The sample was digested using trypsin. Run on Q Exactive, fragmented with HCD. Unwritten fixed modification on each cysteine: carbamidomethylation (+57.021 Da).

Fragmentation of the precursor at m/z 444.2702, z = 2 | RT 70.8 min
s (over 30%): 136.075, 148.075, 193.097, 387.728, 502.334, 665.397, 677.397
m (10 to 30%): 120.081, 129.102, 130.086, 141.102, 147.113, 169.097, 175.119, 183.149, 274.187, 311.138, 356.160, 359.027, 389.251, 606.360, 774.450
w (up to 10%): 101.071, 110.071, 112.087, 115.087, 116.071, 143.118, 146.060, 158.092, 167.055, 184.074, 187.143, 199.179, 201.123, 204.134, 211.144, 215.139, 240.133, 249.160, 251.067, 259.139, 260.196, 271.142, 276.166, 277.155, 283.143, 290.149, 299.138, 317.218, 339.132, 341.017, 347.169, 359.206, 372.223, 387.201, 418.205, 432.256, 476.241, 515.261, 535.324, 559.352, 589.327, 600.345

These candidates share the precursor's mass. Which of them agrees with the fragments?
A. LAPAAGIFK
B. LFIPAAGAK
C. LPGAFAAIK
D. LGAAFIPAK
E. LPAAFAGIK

Chosen: E (LPAAFAGIK).

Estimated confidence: 0.99
Identified fragments: 120.081 = immonium F; 129.102 = y_1-H2O; 130.086 = y_1-NH3; 147.113 = y_1; 183.149 = a_2; 211.144 = b_2; 240.133 = int(PAA); 260.196 = y_2; 290.149 = int(AAF); 317.218 = y_3; 347.169 = int(AFAG); 387.201 = int(PAAF); 387.728 = y_8(2+); 515.261 = int(PAAFAG); 535.324 = y_5; 606.360 = y_6; 677.397 = y_7; 774.450 = y_8